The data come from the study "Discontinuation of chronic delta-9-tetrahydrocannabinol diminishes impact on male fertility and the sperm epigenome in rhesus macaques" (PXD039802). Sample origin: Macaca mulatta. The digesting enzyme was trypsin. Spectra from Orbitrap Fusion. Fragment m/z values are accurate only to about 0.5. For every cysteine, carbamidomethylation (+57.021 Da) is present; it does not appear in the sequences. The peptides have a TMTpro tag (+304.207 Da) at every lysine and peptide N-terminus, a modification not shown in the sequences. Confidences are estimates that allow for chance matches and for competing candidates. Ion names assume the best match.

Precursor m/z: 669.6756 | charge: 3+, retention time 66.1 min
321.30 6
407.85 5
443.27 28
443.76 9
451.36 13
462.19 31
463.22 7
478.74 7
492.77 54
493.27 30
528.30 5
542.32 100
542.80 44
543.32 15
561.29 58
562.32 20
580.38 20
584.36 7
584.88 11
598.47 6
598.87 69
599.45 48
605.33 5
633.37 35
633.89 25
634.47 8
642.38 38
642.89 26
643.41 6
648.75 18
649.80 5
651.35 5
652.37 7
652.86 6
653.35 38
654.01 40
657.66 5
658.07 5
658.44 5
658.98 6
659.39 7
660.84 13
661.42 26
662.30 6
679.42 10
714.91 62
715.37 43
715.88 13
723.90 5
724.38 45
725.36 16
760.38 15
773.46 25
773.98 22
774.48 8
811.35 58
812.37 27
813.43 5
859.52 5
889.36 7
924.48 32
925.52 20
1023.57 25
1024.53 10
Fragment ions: 462.19 -> y4; 561.29 -> y5 +V; 724.38 -> y6 +Y; 811.35 -> y7 +S; 924.48 -> y8 +L; 1023.57 -> y9 +V; 407.85 -> b4^2; 443.27 -> b5^2 +A; 492.77 -> b6^2 +V; 598.87 -> b8^2 +VL; 642.38 -> b9^2 +S; 723.90 -> b10^2 +Y; 773.46 -> b11^2 +V; 859.52 -> b13^2 +N(+0.98)G; 652.86 -> y12-18^2; 633.37 -> b9-18^2; 714.91 -> b10-18^2; 542.32 -> a2 or b7^2; 463.22 -> y4 isotope; 562.32 -> y5 isotope; 725.36 -> y6 isotope; 812.37 -> y7 isotope; 925.52 -> y8 isotope; 1024.53 -> y9 isotope
Matches:
* HQDEAVVLSYVN(+0.98)GDR, probability 90%
Modifications: deamidation on N12
Elemental formula: C80[13C]7H136N22[15N]2O30
Theoretical neutral mass: 2006.0030 Da
Precursor mass error: +1.0 ppm
Matched intensity: 57%
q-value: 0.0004
Measured neutral mass: 2006.005 Da
Residues whose order the peaks leave open: H1-E4, N12-G13, D14-R15